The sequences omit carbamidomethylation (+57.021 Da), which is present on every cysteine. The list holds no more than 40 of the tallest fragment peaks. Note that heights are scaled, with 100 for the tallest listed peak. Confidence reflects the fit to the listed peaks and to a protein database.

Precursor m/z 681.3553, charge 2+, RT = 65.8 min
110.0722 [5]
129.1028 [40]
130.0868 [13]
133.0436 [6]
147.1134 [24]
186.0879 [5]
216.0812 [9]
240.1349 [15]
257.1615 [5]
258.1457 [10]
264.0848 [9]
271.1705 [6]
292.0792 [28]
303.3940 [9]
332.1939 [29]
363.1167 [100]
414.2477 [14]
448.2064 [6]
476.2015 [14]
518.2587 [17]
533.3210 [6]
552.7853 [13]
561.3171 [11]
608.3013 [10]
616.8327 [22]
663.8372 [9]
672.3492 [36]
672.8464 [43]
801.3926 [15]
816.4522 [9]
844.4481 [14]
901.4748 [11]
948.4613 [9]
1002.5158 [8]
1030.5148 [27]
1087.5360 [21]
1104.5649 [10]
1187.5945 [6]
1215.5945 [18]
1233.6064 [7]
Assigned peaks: y1 +K 147.1134; y3 +GQ 332.1939; y5 +GE 518.2587; y7 +PW 801.3926; y8 +F 948.4613; y9 +R 1104.5649; y9++ 552.7853; y10++ +K 616.8327; b2 +EK 258.1457; b3 +R 414.2477; b4 +F 561.3171; b6 +PW 844.4481; b7 +G 901.4748; b8 +E 1030.5148; b9 +G 1087.5360; b10 +Q 1215.5945; b10++ 608.3013; y1-H2O 129.1028; y1-NH3 130.0868; y2-H2O 257.1615; b2-H2O 240.1349; a4 533.3210; a6 816.4522; a8 1002.5158; a10 1187.5945; precursor-H2O++ 672.3492; precursor-NH3++ 672.8464; int. GQ 186.0879
Proposed peptides: {"EKRFPWGEGQK": 0.99}
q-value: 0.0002

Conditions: Sample organism: Drosophila melanogaster. The peptides come from proteins digested with trypsin. Fragmentation = HCD.